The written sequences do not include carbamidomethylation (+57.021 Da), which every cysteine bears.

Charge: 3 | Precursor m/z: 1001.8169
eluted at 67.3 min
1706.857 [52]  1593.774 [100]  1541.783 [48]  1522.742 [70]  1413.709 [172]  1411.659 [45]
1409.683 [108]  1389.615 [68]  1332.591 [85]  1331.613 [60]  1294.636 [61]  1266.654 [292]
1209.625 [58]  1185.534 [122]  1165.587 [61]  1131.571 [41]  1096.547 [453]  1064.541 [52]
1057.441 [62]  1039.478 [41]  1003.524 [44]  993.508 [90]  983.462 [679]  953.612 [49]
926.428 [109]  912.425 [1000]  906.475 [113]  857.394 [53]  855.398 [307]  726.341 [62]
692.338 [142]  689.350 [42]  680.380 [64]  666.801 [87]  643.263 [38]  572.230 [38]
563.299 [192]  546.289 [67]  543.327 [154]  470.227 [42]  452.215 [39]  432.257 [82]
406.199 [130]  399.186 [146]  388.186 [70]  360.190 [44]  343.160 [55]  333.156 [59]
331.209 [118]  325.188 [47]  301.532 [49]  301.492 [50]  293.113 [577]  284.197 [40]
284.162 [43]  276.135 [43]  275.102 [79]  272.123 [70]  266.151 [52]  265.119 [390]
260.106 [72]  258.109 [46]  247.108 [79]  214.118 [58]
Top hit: EYIPSVDAGAQEAMQFGILAGYEMTGVR
Est. probability: 99%
PTMs: none
Elemental formula: C132H203N33O43S2
Share of listed intensity explained: 70%
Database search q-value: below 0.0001
From protein: Elongation factor G (fusA, A0ABY6IAE1)
Protein positions: 551-578
Taxon: Streptomyces peucetius
Measured neutral mass: 3002.429 Da
Order taken from the database: E1-Y2, P4-V6, D7-A13, G26-R28
Peak assignments:
mz,ion
912.43,y(8)
983.46,y(9)
293.11,b(2)
1096.55,y(10)
265.12,a(2)
855.40,y(7)
1266.65,y(12)
563.30,y(5)
1413.71,y(13)
399.19,internal PSVD
692.34,y(6)
406.20,b(3)
331.21,y(3)
432.26,y(4)
275.10,b(2)-H2O
260.11,internal MQ
388.19,b(3)-H2O
1331.61,b(13)
333.16,internal QFG
1209.63,y(11)
343.16,internal VDAG
266.15,internal PSV-H2O
1541.78,y(14)
258.11,internal QE
284.16,internal PSV
276.14,internal QF
689.35,b(6)
470.23,internal PSVDA
284.20,internal GIL

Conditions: This one is from Streptomyces peucetius subsp. caesius. Digestion enzyme: trypsin. The fragmentation method was HCD, and the measurements were made on Q Exactive HF.